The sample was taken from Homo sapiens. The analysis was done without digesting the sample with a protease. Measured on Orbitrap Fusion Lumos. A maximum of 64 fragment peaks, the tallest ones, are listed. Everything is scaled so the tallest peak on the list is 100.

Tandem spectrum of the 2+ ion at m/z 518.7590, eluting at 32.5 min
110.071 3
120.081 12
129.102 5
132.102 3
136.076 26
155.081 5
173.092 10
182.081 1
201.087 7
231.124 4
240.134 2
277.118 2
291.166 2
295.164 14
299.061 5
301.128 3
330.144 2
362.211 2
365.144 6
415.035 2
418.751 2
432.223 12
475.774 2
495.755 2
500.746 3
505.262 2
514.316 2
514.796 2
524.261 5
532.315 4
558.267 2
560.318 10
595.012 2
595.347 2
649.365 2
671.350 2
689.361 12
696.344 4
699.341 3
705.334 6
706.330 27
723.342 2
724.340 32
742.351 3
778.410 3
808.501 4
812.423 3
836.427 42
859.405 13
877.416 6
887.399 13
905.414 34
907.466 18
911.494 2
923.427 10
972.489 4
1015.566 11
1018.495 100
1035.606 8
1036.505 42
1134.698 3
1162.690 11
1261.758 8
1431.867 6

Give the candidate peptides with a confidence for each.
EAFEKHYL
Conf.: confident

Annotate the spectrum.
{"y1": 132.102, "y2": 295.164, "y3": 432.223, "y4": 560.318, "y5": 689.361, "y6": 836.427, "y7": 907.466, "b2": 201.087, "b6": 742.351, "b7": 905.414, "y5-H2O": 671.350, "b3-H2O": 330.144, "b6-H2O": 724.340, "b7-H2O": 887.399, "a2": 173.092, "a7": 877.416, "precursor": 1036.505, "int. FE": 277.118, "int. HY": 301.128, "int. EKHY": 558.267, "H immonium": 110.071, "F immonium": 120.081, "Y immonium": 136.076}

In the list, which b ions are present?
b2, b6 and b7.

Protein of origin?
Trafficking protein particle complex subunit 10 (TRAPPC10, P48553), residues 452 to 459.